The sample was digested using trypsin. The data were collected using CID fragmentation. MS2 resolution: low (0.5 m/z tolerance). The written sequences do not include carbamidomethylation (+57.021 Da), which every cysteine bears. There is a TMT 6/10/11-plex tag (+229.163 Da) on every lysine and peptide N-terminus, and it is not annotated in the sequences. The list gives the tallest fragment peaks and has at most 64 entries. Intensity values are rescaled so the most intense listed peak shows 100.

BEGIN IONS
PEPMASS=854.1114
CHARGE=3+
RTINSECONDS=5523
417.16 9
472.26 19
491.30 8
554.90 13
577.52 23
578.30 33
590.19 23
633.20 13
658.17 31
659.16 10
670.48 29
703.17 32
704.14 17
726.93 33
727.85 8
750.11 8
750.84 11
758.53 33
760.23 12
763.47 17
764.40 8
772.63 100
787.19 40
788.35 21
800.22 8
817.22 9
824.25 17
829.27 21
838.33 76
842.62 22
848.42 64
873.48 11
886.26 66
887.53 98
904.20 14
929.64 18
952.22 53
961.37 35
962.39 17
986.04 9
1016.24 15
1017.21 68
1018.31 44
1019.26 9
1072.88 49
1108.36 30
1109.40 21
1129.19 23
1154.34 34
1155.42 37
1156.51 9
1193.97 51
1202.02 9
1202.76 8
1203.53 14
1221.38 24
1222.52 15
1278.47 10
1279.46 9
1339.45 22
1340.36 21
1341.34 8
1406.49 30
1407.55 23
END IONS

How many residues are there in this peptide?
Residues: 21.

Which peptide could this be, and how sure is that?
#1 CTVIGGSGFLGQHMVEQLLER [high, 99%]

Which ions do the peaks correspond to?
417.16	y3
590.19	b3
658.17	y5
659.16	y5 13C
670.48	y11++
703.17	b4
704.14	b4 13C
726.93	y12++
760.23	b5
772.63	b13++
787.19	y6
788.35	y6 13C
800.22	y13++
817.22	b6
838.33	b14++
886.26	y7
887.53	b15++
904.20	b7
929.64	y17++
952.22	b16++
961.37	b8
962.39	b8 13C
986.04	y18++
1016.24	b17++
1017.21	y8
1018.31	y8 13C
1072.88	b18++
1108.36	b9
1109.40	b9 13C
1129.19	b19++
1154.34	y9
1193.97	b20++
1221.38	b10
1222.52	b10 13C
1278.47	b11
1279.46	b11 13C
1339.45	y11
1340.36	y11 13C
1406.49	b12
1407.55	b12 13C